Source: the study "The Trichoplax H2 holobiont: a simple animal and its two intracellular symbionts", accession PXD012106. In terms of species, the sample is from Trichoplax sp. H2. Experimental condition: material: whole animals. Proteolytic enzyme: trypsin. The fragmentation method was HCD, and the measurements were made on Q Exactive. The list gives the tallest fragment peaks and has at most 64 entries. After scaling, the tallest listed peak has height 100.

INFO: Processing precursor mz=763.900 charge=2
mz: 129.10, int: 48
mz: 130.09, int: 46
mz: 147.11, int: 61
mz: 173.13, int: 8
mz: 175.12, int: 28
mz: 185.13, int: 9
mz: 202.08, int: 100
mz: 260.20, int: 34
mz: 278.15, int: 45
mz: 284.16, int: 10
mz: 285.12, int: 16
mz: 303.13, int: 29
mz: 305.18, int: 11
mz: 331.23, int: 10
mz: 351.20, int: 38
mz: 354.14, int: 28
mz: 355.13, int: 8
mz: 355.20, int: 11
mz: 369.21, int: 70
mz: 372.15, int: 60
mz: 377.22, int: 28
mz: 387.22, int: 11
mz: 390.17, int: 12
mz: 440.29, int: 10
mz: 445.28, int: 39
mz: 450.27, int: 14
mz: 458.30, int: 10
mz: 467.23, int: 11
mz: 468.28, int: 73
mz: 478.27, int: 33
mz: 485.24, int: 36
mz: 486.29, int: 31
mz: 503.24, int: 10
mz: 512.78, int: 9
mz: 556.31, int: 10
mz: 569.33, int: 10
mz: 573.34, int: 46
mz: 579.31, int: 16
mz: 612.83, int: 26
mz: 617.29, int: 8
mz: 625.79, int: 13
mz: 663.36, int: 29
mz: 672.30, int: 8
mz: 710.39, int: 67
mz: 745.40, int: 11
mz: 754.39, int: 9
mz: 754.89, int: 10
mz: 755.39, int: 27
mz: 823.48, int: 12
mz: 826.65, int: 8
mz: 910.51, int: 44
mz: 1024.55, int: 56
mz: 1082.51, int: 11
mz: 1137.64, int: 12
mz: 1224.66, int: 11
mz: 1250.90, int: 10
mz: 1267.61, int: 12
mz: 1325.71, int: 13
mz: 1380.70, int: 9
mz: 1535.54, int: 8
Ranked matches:
1. SNTSLNSIHQNAIK [high, 99%]
Elemental formula: C63H107N21O23
Explained intensity: 63%
Protein match: Actin-related protein 2/3 complex subunit (TRIADDRAFT_60814, B3S988)
Position in protein: 318-331
Ion assignments:
y1-H2O: 129.10
y1-NH3: 130.09
y1: 147.11
int AI: 185.13
b2: 202.08
y2: 260.20
b3-H2O: 285.12
b3: 303.13
y3: 331.23
b4-H2O: 372.15
b4: 390.17
y4: 445.28
b5-H2O: 485.24
b5: 503.24
y9 2+: 512.78
y5-NH3: 556.31
y10 2+: 569.33
y5: 573.34
y11 2+: 612.83
b6: 617.29
b12-NH3 2+: 625.79
y12 2+: 663.36
y6: 710.39
prec-H2O 2+: 754.89
prec-NH3 2+: 755.39
y7: 823.48
y8: 910.51
y9: 1024.55
b10: 1082.51
y10: 1137.64
y11: 1224.66
b12: 1267.61
y12: 1325.71
b13: 1380.70